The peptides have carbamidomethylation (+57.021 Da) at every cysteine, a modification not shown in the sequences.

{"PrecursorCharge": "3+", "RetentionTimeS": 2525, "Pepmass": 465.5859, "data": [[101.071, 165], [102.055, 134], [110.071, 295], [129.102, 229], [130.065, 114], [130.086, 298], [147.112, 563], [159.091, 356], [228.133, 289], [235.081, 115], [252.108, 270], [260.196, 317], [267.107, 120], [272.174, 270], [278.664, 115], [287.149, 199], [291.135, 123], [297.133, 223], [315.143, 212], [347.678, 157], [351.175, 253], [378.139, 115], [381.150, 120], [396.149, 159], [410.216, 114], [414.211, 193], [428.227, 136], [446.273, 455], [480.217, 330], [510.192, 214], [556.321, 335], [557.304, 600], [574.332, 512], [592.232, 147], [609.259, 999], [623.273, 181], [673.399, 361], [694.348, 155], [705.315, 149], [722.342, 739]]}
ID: VNHEELVQWIK (0.99)
Mods: none | Chemical formula: C64H99N17O18 | Calculated mass: 1393.7354 Da | Error: +0.3 ppm | Share of listed intensity explained: 87% | Cleavages seen: 8 of 10 | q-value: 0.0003 | Source protein: Reticulocalbin-3 (LOC116296008, A0A6P8HWS6) | Position in protein: 91-101 | Observed mass: 1393.736 Da | Residues whose order the peaks leave open: V1-H3
Peaks accounted for: y1 = 147.11 | y2 = 260.20 | y3 = 446.27 | y4 = 574.33 | y5 = 673.40 | b3 = 351.18 | b4 = 480.22 | b5 = 609.26 | b6 = 722.34 | y1-H2O = 129.10 | y1-NH3 = 130.09 | y4-H2O = 556.32 | y4-NH3 = 557.30 | b5-NH3 = 592.23 | b6-NH3 = 705.32 | a6 = 694.35 | internal VQ = 228.13 | internal NH = 252.11 | internal HE = 267.11 | internal QW-CO = 287.15 | internal QW = 315.14 | internal HEE-H2O = 378.14 | internal NHE = 381.15 | internal HEE = 396.15 | internal VQW = 414.21 | internal QWI = 428.23 | internal NHEE = 510.19 | imm Q = 101.07 | imm E = 102.06 | imm H = 110.07 | imm W = 159.09

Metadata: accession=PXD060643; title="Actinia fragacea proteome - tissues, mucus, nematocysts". Sample origin: Actinia fragacea. Sample conditions: extract: SDT buffer protein extract, trypsin digest. Proteins were cut into peptides with trypsin. Data acquired on Q Exactive HF.